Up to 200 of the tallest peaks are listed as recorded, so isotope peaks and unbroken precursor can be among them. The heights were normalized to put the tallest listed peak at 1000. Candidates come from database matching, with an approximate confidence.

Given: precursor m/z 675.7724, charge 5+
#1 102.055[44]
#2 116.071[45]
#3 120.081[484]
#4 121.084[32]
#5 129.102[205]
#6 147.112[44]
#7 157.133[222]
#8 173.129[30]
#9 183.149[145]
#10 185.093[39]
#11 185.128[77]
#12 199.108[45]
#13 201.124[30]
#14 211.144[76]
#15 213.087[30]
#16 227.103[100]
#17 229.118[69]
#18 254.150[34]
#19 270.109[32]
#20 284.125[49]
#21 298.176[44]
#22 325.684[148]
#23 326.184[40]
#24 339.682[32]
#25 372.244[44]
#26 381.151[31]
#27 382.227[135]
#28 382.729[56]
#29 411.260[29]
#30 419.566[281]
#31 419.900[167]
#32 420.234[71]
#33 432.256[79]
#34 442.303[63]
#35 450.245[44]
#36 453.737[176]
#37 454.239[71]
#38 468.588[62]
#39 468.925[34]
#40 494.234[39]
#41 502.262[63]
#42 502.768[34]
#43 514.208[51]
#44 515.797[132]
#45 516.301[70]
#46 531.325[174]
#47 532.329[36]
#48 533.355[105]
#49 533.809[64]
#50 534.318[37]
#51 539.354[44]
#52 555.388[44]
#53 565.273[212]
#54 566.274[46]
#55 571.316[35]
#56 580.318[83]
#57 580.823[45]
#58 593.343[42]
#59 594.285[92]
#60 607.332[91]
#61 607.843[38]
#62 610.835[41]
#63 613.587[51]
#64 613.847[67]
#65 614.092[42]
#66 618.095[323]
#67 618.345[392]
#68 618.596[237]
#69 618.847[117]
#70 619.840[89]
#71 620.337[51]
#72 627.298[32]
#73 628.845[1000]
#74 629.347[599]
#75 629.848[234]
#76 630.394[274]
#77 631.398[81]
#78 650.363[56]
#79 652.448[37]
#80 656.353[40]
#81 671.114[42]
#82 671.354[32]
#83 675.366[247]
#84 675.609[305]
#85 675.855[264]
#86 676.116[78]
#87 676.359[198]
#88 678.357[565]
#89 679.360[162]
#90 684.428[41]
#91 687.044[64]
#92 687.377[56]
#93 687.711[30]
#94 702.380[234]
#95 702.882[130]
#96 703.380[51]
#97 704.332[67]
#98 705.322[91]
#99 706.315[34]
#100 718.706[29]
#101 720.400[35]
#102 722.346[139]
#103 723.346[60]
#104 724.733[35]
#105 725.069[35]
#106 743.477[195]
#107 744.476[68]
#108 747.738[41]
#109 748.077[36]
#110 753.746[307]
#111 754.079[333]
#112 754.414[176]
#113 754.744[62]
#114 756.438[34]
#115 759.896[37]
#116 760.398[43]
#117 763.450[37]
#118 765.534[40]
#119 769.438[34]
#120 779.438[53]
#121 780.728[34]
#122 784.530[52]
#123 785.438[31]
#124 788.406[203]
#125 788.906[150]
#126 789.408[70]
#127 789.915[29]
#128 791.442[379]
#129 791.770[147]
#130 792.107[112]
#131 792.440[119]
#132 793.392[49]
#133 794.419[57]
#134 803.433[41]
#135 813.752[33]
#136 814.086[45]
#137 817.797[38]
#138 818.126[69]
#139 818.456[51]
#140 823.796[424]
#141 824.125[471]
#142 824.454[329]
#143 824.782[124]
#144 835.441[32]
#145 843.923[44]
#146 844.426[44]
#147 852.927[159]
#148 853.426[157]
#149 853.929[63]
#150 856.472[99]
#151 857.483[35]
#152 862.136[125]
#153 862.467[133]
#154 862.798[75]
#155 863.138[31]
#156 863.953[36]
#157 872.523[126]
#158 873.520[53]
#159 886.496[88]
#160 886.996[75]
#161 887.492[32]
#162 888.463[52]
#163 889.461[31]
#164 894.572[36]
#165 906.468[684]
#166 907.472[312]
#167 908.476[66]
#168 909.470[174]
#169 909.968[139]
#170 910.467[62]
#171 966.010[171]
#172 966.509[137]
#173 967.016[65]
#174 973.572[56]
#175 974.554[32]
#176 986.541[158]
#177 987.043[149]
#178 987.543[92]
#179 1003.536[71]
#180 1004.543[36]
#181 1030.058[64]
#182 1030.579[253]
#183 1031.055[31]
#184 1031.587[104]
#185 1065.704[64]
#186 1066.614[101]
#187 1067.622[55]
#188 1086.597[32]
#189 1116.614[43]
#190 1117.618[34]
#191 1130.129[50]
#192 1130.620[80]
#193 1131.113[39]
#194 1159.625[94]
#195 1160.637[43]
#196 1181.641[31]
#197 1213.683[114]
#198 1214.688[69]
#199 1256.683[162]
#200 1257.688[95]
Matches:
#1 AIQHDLLDPLSLKLLEGDFPEGTEIVVREK (prob. 99%)
Theoretical neutral mass: 3373.8133 Da | Mass error: +3.6 ppm | Backbone bonds with an ion: 26 of 29 | Source protein: Chaperone protein ClpB (clpB, B2UQD4) | Species: Akkermansia muciniphila | Residues the ladder does not order: A1-I2, Q3-H4, R28-E29
Matched peaks:
147.11	y1
432.26	y3
531.33	y4
630.39	y5
743.48	y6
372.24	y6 2+
872.52	y7
973.57	y8
1030.58	y9
515.80	y9 2+
1159.63	y10
580.32	y10 2+
1256.68	y11
628.85	y11 2+
419.57	y11 3+
702.38	y12 2+
468.59	y12 3+
759.90	y13 2+
788.41	y14 2+
852.93	y15 2+
909.47	y16 2+
966.01	y17 2+
1030.06	y18 2+
687.04	y18 3+
1086.60	y19 2+
724.73	y19 3+
753.75	y20 3+
823.80	y22 3+
862.14	y23 3+
185.13	b2
450.25	b4
565.27	b5
678.36	b6
339.68	b6 2+
791.44	b7
906.47	b8
453.74	b8 2+
502.26	b9 2+
1116.61	b10
986.54	b18 2+
129.10	y1-H2O
571.32	y10-H2O 2+
619.84	y11-H2O 2+
843.92	y15-H2O 2+
888.46	b8-H2O
157.13	a2
650.36	a6
763.45	a7
173.13	int LS-CO
183.15	int PL-CO
185.09	int DP-CO
199.11	int PE-CO
201.12	int LS
211.14	int PL
213.09	int DP
227.10	int PE
229.12	int DL
284.13	int PEG
298.18	int PLS
381.15	int QHD
411.26	int PLSL
442.30	int LSLK
494.23	int IQHD
539.35	int PLSLK
627.30	int PEGTEI
102.06	Imm-E
120.08	Imm-F
121.08	Imm-F isotope
419.90	y11 3+ isotope
420.23	y11 3+ 2nd isotope
454.24	b8 2+ isotope
468.93	y12 3+ isotope
502.77	b9 2+ isotope
516.30	y9 2+ isotope
532.33	y4 isotope
566.27	b5 isotope
580.82	y10 2+ isotope
620.34	y11-H2O 2+ isotope
629.35	y11 2+ isotope
629.85	y11 2+ 2nd isotope
631.40	y5 isotope
679.36	b6 isotope
687.38	y18 3+ isotope
687.71	y18 3+ 2nd isotope
702.88	y12 2+ isotope
703.38	y12 2+ 2nd isotope
725.07	y19 3+ isotope
744.48	y6 isotope
754.08	y20 3+ isotope
754.41	y20 3+ 2nd isotope
754.74	y20 3+ 3rd isotope
760.40	y13 2+ isotope
788.91	y14 2+ isotope
789.41	y14 2+ 2nd isotope
789.92	y14 2+ 3rd isotope
792.44	b7 isotope
824.13	y22 3+ isotope
824.45	y22 3+ 2nd isotope
824.78	y22 3+ 3rd isotope
844.43	y15-H2O 2+ isotope
853.43	y15 2+ isotope
853.93	y15 2+ 2nd isotope
862.47	y23 3+ isotope
862.80	y23 3+ 2nd isotope
863.14	y23 3+ 3rd isotope
873.52	y7 isotope
889.46	b8-H2O isotope
907.47	b8 isotope
908.48	b8 2nd isotope
909.97	y16 2+ isotope
910.47	y16 2+ 2nd isotope
966.51	y17 2+ isotope
967.02	y17 2+ 2nd isotope
987.04	b18 2+ isotope
987.54	b18 2+ 2nd isotope
1031.59	y9 isotope
1117.62	b10 isotope
1160.64	y10 isotope
1257.69	y11 isotope

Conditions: Sample organism: Akkermansia muciniphila ATCC BAA-835. Conditions of this sample: strain: MucT (ATCC BAA-835); material: cells; medium: basal medium; treatment: vehicle control; time: 21 h. Protease for the digest: trypsin. Spectra were acquired by HCD fragmentation; the instrument was Orbitrap Exploris 480.